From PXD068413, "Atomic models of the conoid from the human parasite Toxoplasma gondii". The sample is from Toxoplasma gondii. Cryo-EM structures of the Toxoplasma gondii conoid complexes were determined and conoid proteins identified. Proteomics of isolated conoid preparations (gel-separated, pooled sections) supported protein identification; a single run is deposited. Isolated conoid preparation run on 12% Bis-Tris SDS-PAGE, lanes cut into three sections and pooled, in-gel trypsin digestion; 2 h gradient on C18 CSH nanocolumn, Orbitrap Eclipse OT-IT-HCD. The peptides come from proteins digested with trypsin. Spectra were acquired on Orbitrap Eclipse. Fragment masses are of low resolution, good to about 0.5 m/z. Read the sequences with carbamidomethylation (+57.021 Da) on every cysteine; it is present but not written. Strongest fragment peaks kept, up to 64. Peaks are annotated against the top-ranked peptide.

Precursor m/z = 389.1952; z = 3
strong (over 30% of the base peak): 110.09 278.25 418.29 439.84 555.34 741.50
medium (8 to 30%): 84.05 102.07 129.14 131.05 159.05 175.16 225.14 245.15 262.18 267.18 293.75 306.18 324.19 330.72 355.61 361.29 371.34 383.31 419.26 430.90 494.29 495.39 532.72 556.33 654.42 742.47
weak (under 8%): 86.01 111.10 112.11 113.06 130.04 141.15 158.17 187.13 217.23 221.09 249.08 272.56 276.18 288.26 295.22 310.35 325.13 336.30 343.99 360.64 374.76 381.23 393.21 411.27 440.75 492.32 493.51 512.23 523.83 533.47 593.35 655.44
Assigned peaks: 175.16 y1 +R | 262.18 y2 +S | 361.29 y3 +V | 418.29 y4 +G | 555.34 y5 +H | 278.25 y5^2 | 654.42 y6 +V | 741.50 y7 +S | 371.34 y7^2 | 439.84 y8^2 +H | 293.75 y8^3 | 532.72 y10^2 +GE | 355.61 y10^3 | 159.05 b2 +TG | 288.26 b3 +E | 512.23 b5 +HS | 306.18 b6^2 +V | 374.76 b7^2 +H | 158.17 y1-17 | 245.15 y2-17 | 430.90 y8-18^2 | 141.15 b2-18 | 593.35 b6-18 | 131.05 a2 | 383.31 p-18^3 | 110.09 H immonium | 419.26 y4 isotope | 556.33 y5 isotope | 655.44 y6 isotope | 742.47 y7 isotope
First choice: TGEHSVHGVSR
Match confidence: very strong
Other contenders: none found
PTMs: none
Molecular formula: C47H76N18O17
Calculated monoisotopic mass: 1164.5636 Da
Share of listed intensity explained: 71%
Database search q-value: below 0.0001
From protein: Uncharacterized protein (TGME49_287220, S8GQZ4)
Taxon: Toxoplasma gondii
Order taken from the database: none